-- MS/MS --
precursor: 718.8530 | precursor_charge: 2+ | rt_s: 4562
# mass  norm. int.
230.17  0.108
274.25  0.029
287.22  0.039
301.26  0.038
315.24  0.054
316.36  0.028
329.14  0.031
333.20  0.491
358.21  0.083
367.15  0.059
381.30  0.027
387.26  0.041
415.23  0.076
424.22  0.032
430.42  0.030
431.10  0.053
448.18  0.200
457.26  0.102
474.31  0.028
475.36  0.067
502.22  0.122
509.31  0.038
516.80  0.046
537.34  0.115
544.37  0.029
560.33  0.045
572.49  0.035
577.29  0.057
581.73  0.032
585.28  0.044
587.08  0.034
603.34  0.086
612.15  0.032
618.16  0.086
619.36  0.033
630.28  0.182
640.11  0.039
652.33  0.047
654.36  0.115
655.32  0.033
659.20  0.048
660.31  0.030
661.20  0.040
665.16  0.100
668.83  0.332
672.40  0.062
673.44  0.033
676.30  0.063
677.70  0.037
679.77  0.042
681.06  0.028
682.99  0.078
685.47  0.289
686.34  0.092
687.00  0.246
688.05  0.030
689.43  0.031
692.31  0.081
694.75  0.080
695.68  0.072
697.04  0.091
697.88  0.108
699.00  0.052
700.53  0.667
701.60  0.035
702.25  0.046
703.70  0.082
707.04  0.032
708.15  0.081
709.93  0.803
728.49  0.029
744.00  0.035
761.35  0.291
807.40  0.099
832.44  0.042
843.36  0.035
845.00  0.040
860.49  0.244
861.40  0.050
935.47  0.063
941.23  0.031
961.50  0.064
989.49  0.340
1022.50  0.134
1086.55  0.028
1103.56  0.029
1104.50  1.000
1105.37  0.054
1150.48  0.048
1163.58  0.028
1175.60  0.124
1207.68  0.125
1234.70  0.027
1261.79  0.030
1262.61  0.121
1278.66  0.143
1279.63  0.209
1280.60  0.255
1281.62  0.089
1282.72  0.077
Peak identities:
y3	333.20
y4	448.18
y5	577.29
y6	676.30
y7	807.40
y8	935.47
y9	1022.50
y10	1150.48
b1	287.22
b2	415.23
b3	502.22
b4	630.28
b5	761.35
b6	860.49
b7	989.49
b8	1104.50
b9	1175.60
b10	1262.61
y3-18	315.24
b6-17	843.36
b8-18	1086.55
a2	387.26
a3	474.31
a6	832.44
a7	961.50
prec-18^2	709.93
b6 isotope	861.40
b8 isotope	1105.37
Candidate peptides: {"[TMT6plex]-GQSQMVEDASR": "99%"}
Formula: C54[13C]4H98N17[15N]O22S; Precursor mass error: -1.0 ppm; Explained intensity: 46%; Bond coverage: 10 of 10; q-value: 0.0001; From protein: 1-aminocyclopropane-1-carboxylate synthase-like (Accs, F1LXH1); Organism: Rattus norvegicus; Neutral mass: 1435.691 Da; Stretches of unproven order: none

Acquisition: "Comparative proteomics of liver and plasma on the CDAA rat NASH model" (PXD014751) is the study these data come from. Sample organism: Rattus norvegicus. Experimental condition: strain: Han Wistar (RjHan:WI); time: 12 weeks on diet; diet: CDAA and CSAA animals mixed in one TMT plex. The proteins had been digested by trypsin. Instrument: Orbitrap Fusion Lumos, CID. The fragment scans are low resolution (about ±0.5 m/z).